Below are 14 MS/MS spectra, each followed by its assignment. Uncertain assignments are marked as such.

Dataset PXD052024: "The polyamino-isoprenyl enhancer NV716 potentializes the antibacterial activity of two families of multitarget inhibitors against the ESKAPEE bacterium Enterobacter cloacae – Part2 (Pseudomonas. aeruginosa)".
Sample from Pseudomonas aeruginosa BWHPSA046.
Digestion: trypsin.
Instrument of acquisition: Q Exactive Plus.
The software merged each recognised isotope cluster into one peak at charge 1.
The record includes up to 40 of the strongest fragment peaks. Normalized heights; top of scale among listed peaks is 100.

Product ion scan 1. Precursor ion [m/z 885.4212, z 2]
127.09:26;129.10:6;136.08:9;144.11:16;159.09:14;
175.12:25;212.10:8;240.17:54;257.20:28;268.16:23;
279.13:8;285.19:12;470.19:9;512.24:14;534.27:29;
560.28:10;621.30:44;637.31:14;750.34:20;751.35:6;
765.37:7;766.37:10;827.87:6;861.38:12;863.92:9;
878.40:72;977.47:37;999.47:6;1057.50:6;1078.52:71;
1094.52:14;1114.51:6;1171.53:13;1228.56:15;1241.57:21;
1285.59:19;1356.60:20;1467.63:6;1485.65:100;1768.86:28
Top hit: K[+43.0058]IEDYTVQESPFDR (prob. 0.85); alternatively another sequence or form (prob. 0.15)
Mods: carbamylation on K1
Precursor error: +0.6 ppm
Matched intensity: 66%
Bond coverage: 10 of 13
Explained peaks: imm. Y (136.08), a1 (144.11), y1 (175.12), a2 (257.20), b2-NH3 (268.16), b2 (285.19), b4-NH3 (512.24), y4 (534.27), y5 (621.30), y6 (750.34), y7-NH3 (861.38), y7 (878.40), y8 (977.47), y9 (1078.52), y10 (1241.57), y11 (1356.60), y12-H2O (1467.63), y12 (1485.65)

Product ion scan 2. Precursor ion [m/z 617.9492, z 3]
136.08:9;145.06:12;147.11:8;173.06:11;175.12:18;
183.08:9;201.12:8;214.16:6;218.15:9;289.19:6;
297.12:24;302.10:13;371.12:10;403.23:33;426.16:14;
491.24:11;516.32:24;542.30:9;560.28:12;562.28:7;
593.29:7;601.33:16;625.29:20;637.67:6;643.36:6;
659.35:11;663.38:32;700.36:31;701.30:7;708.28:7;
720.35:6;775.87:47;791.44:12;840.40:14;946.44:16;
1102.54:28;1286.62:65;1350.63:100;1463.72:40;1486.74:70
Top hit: N[+0.9840]GESLTM[+15.9949]RPEGTAGC[+57.0215]VR (prob. 0.90)
Mods: deamidation on N1, oxidation on M7 and carbamidomethylation on C15
Precursor error: +0.4 ppm
Matched intensity: 64%
Bond coverage: 11 of 16
Protein: Histidine--tRNA ligase (hisS, Q9HXJ5)
Protein positions: 74-90
Organism: Pseudomonas aeruginosa
Explained peaks: a2 (145.06), b2 (173.06), y1 (175.12), SL internal (201.12), b3 (302.10), b4-H2O (371.12), y4 (491.24), y5 (562.28), y11-CH4SO++ (593.29), y11++ (625.29), b14-NH3++ (701.30), y7 (720.35), y14++ (775.87), y15++ (840.40), y9 (946.44), y10 (1102.54), y12-CH4SO (1286.62), y12 (1350.63), y13 (1463.72), y14-CH4SO (1486.74)

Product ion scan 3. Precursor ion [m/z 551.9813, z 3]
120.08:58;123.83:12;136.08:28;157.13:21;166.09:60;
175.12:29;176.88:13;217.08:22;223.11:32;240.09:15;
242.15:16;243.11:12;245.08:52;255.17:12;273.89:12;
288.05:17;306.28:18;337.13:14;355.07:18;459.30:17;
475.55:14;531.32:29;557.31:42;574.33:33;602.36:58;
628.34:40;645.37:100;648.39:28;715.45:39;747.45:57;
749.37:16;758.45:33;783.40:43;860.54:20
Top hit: LQQNVEALLADLK[+43.0058]R (prob. 0.90)
Mods: carbamylation on K13
Precursor error: +0.7 ppm
Matched intensity: 34%
Bond coverage: 7 of 13
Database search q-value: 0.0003
Protein: Large ribosomal subunit protein uL1 (rplA, Q9HWC6)
Protein positions: 185-198
Organism: Pseudomonas aeruginosa
Explained peaks: y1 (175.12), b2 (242.15), y3 (459.30), y4-NH3 (557.31), y4 (574.33), y5-NH3 (628.34), y5 (645.37), y6 (758.45), b7 (783.40)

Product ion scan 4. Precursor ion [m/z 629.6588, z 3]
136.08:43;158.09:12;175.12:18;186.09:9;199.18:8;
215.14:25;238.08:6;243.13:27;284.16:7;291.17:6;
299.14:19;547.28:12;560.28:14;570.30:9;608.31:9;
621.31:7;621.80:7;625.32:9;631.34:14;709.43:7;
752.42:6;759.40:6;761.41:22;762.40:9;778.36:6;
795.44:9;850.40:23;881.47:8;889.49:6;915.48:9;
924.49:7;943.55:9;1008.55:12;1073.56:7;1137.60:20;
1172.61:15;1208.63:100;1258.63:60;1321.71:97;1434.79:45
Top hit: IHPESNTALEGLYK[+43.0058]SGK (prob. 0.25); alternatively IHPESNTALEGLYKSGK[+43.0058] (prob. 0.15); alternatively another sequence or form (prob. 0.60)
Explained peaks (best match): imm. Y (136.08), y3 (291.17), y5-NH3 (608.31), y5 (625.32), y7 (795.44), b8 (850.40), y8 (924.49)

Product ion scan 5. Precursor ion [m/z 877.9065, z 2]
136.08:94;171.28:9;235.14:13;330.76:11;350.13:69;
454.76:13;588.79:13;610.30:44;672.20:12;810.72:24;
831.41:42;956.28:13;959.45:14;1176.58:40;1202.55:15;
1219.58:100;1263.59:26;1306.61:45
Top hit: ADYVSPYQGQENK[+43.0058]GR (prob. 0.40); alternatively another sequence or form (prob. 0.60)
Explained peaks: imm. Y (136.08), b3 (350.13), y10++ (610.30), y7 (831.41), y8 (959.45), y10-NH3 (1202.55), y10 (1219.58), y11 (1306.61)

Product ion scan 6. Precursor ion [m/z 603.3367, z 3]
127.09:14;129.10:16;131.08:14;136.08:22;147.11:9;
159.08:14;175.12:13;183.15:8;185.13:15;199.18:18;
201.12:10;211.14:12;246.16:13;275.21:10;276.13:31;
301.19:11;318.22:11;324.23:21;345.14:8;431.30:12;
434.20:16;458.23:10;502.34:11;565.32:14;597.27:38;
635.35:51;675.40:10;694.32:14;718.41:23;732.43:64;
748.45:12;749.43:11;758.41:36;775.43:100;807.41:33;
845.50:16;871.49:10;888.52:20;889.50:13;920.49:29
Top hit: SAFQYPLLIGSEALK[+43.0058]K (prob. 0.90)
Mods: carbamylation on K15
Precursor error: +0.2 ppm
Matched intensity: 66%
Bond coverage: 12 of 15
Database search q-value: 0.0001
Explained peaks: y1-H2O (129.10), a2 (131.08), imm. Y (136.08), y1 (147.11), b2 (159.08), PL-CO internal (183.15), AL internal (185.13), PL internal (211.14), FQ internal (276.13), y2-NH3 (301.19), y2 (318.22), PLL internal (324.23), GSEA internal (345.14), y3 (431.30), b4 (434.20), y4 (502.34), b5 (597.27), b6 (694.32), y6 (718.41), y7-NH3 (758.41), y7 (775.43), b7 (807.41), y8-NH3 (871.49), y8 (888.52), b8 (920.49)

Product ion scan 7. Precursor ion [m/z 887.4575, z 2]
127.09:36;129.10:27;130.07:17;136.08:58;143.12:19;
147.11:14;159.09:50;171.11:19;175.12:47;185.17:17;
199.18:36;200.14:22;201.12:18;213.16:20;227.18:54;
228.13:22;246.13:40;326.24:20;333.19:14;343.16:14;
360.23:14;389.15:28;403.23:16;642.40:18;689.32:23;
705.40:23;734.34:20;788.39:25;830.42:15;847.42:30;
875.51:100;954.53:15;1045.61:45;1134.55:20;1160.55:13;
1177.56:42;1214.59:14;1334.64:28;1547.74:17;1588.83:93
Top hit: unknown

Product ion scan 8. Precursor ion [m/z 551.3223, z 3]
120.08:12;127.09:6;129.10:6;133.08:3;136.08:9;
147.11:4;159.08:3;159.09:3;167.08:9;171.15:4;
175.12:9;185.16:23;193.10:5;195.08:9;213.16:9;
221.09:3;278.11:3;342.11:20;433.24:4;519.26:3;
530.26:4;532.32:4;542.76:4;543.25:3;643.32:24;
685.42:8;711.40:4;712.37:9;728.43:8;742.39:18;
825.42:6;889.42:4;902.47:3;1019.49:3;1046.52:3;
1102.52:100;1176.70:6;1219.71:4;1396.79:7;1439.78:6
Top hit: LVGYLGALHPELAK[+43.0058]K (prob. 0.35); alternatively another sequence or form (prob. 0.65)
Explained peaks: y1-H2O (129.10), imm. Y (136.08), y1 (147.11), a2 (185.16), b2 (213.16), b4 (433.24), y6-NH3 (711.40), y6 (728.43), y11 (1219.71), y13 (1439.78)

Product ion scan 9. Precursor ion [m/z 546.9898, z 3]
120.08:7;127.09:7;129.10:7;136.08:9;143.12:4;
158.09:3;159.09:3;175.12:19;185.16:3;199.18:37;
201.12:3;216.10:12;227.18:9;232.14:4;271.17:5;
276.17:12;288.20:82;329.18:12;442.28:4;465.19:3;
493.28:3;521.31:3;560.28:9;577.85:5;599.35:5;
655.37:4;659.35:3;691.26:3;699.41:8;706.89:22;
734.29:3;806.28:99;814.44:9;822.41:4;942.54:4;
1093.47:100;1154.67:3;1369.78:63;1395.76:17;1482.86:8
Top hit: unassigned

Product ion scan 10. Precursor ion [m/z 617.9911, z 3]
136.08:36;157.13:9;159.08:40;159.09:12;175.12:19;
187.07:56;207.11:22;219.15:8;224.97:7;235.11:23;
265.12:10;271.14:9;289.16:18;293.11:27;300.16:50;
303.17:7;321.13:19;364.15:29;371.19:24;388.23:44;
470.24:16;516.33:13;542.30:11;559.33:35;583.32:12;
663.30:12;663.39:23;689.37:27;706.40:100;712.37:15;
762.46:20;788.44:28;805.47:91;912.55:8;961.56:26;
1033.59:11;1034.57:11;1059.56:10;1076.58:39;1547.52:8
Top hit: DALAYEIDGVVFK[+43.0058]VNR (prob. 0.90)
Mods: carbamylation on K13
Precursor error: -0.6 ppm
Matched intensity: 79%
Bond coverage: 12 of 15
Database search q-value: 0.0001
Protein: DNA ligase (ligA, Q9I3I4)
Protein positions: 290-305
Organism: Pseudomonas aeruginosa
Explained peaks: imm. Y (136.08), a2 (159.08), y1 (175.12), b2 (187.07), AY-CO internal (207.11), AY internal (235.11), YE-CO internal (265.12), y2 (289.16), YE internal (293.11), b3 (300.16), AYE internal (364.15), b4 (371.19), y3 (388.23), y4-NH3 (542.30), y4 (559.33), b6 (663.30), y5-NH3 (689.37), y5 (706.40), y6-NH3 (788.44), y6 (805.47), y8 (961.56), y9-NH3 (1059.56), y9 (1076.58)

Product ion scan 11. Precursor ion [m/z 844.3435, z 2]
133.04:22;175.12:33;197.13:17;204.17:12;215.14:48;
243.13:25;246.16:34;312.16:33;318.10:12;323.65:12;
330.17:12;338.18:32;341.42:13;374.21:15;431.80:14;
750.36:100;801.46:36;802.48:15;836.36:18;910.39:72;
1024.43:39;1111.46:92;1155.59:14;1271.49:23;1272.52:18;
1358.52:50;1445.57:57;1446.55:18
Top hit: EISSC[+57.0215]SNC[+57.0215]GD[+57.0215]FQAR (prob. 0.70); alternatively another sequence or form (prob. 0.30)
Explained peaks: imm. C(cam) (133.04), y1 (175.12), a2 (215.14), b2 (243.13), y2 (246.16), b3-H2O (312.16), b3 (330.17), y3 (374.21), y6 (750.36), y7 (910.39), y8 (1024.43), y9 (1111.46), y10 (1271.49), y11 (1358.52), y12 (1445.57)

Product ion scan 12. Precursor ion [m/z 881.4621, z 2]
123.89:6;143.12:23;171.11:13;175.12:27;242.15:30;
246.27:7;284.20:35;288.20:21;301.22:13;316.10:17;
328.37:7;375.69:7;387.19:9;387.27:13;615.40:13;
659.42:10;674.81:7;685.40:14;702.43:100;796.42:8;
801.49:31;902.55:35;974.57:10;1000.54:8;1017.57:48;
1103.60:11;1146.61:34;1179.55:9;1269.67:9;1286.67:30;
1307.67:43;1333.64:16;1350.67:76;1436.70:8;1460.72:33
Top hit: GLIQGM[+15.9949]EDTVSGK[+43.0058]VIR (prob. 0.90)
Mods: oxidation on M6 and carbamylation on K13
Precursor error: +0.3 ppm
Matched intensity: 78%
Bond coverage: 12 of 15
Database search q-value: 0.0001
Protein: Elongation factor G 1 (fusA, Q9HWD2)
Protein positions: 643-658
Organism: Pseudomonas aeruginosa
Explained peaks: a2 (143.12), b2 (171.11), y1 (175.12), IQ internal (242.15), b3 (284.20), y2 (288.20), y3 (387.27), y5 (615.40), y6-NH3 (685.40), y6 (702.43), y14++ (796.42), y7 (801.49), y8 (902.55), y9-NH3 (1000.54), y9 (1017.57), y10 (1146.61), y12-CH4SO (1286.67), y12-NH3 (1333.64), y12 (1350.67), y13-H2O (1460.72)

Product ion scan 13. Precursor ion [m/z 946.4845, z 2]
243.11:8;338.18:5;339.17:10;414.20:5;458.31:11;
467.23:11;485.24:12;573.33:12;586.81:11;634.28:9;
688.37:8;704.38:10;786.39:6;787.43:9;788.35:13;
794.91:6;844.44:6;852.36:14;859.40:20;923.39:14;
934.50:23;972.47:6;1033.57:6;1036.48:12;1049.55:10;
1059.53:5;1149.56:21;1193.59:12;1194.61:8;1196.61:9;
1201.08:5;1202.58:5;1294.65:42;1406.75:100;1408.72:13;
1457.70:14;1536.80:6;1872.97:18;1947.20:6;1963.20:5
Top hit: AIGDQLTC[+57.0215]VFVDN[+0.9840]GLLR (prob. 0.99)
Mods: carbamidomethylation on C8 and deamidation on N13
Precursor error: +1.8 ppm
Matched intensity: 32%
Bond coverage: 7 of 16
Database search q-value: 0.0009
Protein: GMP synthase [glutamine-hydrolyzing] (guaA, Q9HXM6)
Protein positions: 250-266
Organism: Pseudomonas aeruginosa
Explained peaks: b4-H2O (339.17), y4 (458.31), b5-H2O (467.23), b5 (485.24), y5 (573.33), y12++ (704.38), y7 (787.43), b8 (859.40), y8 (934.50), y9 (1033.57), y11 (1294.65)

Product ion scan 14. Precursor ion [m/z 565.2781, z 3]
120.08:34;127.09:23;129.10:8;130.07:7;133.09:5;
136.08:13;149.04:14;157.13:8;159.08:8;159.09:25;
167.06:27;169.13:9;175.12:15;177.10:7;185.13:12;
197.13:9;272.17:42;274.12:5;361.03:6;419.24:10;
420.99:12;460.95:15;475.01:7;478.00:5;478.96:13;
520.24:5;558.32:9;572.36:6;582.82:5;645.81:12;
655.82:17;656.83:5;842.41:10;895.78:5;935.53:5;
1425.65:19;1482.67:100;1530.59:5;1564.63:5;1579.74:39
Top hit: LPGDGWDDYVRPFR picked at isotope +1 (prob. 0.80); alternatively another sequence or form (prob. 0.20)
Explained peaks: imm. F (120.08), imm. Y (136.08), imm. W (159.09), y1 (175.12), y3 (419.24), y4-NH3 (558.32), y10++ (655.82), y11 (1425.65), y12 (1482.67), y13 (1579.74)